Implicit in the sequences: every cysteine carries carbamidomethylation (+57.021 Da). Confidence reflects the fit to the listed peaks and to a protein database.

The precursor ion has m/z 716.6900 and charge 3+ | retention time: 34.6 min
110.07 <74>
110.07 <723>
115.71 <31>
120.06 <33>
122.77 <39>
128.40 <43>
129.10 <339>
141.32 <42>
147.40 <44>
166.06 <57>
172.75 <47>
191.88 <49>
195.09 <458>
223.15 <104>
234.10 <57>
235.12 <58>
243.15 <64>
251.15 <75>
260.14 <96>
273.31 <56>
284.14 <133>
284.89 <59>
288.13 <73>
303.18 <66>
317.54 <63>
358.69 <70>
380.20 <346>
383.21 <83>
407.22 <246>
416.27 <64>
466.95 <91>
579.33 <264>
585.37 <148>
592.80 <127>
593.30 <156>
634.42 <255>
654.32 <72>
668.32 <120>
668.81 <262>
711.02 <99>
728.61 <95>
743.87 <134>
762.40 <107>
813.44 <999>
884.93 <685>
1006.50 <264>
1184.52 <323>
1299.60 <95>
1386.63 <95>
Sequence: HGGKPWVSDFSHPHYLAGR, 99%
Modifications: none; Calculated monoisotopic mass: 2147.0449 Da; Error: +1.5 ppm; Source protein: Cytosolic non-specific dipeptidase (CNDP2, Q96KP4); Species: Homo sapiens; Measured neutral mass: 2147.048 Da
Peak assignments:
110.07 <74> unassigned
110.07 <723> Imm-H
115.71 <31> unassigned
120.06 <33> unassigned
122.77 <39> unassigned
128.40 <43> unassigned
129.10 <339> unassigned
141.32 <42> unassigned
147.40 <44> unassigned
166.06 <57> unassigned
172.75 <47> unassigned
191.88 <49> unassigned
195.09 <458> b2
223.15 <104> unassigned
234.10 <57> b3-18
235.12 <58> int HP
243.15 <64> int GGK
251.15 <75> unassigned
260.14 <96> unassigned
273.31 <56> unassigned
284.14 <133> int PW
284.89 <59> unassigned
288.13 <73> unassigned
303.18 <66> y3
317.54 <63> unassigned
358.69 <70> y6^2
380.20 <346> b4
383.21 <83> int PWV
407.22 <246> y7^2
416.27 <64> unassigned
466.95 <91> unassigned
579.33 <264> y5
585.37 <148> unassigned
592.80 <127> y10^2
593.30 <156> y10^2 13C
634.42 <255> unassigned
654.32 <72> unassigned
668.32 <120> b12^2
668.81 <262> unassigned
711.02 <99> precursor-17^3
728.61 <95> unassigned
743.87 <134> unassigned
762.40 <107> b7
813.44 <999> y7
884.93 <685> y15^2
1006.50 <264> unassigned
1184.52 <323> unassigned
1299.60 <95> y11
1386.63 <95> unassigned

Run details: Source organism: Homo sapiens. Fragmentation mode: HCD.